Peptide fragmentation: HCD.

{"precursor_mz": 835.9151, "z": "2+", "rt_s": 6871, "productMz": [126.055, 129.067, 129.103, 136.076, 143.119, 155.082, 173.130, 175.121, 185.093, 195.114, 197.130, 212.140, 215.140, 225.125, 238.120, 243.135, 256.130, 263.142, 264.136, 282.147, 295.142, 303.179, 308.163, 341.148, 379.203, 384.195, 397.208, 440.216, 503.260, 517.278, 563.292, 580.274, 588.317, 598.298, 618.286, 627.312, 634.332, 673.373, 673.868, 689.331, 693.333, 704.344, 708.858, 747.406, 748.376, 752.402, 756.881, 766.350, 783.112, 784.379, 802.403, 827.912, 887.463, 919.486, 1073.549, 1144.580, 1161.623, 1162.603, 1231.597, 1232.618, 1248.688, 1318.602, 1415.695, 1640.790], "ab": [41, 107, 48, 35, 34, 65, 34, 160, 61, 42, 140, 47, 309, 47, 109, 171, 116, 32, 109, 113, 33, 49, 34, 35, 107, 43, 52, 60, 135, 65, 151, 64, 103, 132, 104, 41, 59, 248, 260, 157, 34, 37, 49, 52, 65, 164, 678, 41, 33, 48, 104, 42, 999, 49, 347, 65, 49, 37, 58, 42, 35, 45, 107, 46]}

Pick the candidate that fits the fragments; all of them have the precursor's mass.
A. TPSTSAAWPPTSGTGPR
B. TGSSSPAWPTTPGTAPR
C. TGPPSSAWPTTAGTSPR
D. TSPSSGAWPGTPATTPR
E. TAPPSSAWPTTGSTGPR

(C)

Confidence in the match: 99%
What each peak is: 129.07 AG internal, 155.08 GP internal, 175.12 y1, 185.09 PS internal, 195.11 PP internal, 238.12 b3-18, 256.13 b3, 264.14 PPS-18 internal, 282.15 PPS internal, 440.22 b5, 517.28 y5, 580.27 b7-18, 588.32 y6, 598.30 b7, 748.38 y15-17^2, 756.88 y15^2, 766.35 b8-18, 784.38 b8, 887.46 y9, 1073.55 y10, 1144.58 y11, 1231.60 y12, 1415.70 y14